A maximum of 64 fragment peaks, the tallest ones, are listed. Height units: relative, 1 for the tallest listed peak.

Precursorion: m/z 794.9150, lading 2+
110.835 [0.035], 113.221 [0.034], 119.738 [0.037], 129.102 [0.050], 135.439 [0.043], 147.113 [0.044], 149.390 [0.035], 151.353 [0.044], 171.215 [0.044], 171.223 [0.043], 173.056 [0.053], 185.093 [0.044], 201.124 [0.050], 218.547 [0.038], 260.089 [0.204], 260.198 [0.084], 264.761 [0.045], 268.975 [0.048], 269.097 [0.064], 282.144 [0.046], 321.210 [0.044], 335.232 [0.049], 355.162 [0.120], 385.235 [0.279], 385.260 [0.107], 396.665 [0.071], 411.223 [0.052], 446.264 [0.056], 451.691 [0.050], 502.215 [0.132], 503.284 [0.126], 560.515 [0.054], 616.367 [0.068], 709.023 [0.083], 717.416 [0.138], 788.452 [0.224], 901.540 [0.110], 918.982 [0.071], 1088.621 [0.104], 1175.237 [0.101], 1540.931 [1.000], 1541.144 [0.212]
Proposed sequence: [+43.0058]-ESLEWLATIGADLK
Reliability: 0.90
Modified residues: carbamylation on the N-terminus | Precursor error: +0.6 ppm | Intensity explained: 32% | Cleavages seen: 11 of 13 | Neutral mass: 1587.815 Da | Order not shown by the fragments: L3-E4, A11-D12
Fragment annotation:
mz,ion
147.11,y1
260.20,y2
446.26,y4
503.28,y5
616.37,y6
717.42,y7
788.45,y8
901.54,y9
173.06,b1
260.09,b2
502.22,b4
129.10,y1-H2O
355.16,b3-H2O

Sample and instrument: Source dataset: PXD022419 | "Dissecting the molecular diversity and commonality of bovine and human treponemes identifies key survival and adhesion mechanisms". Conditions of this sample: organism: Treponema phagedenis; material: cell pellet. Protein cleavage by trypsin. Instrument | Q Exactive.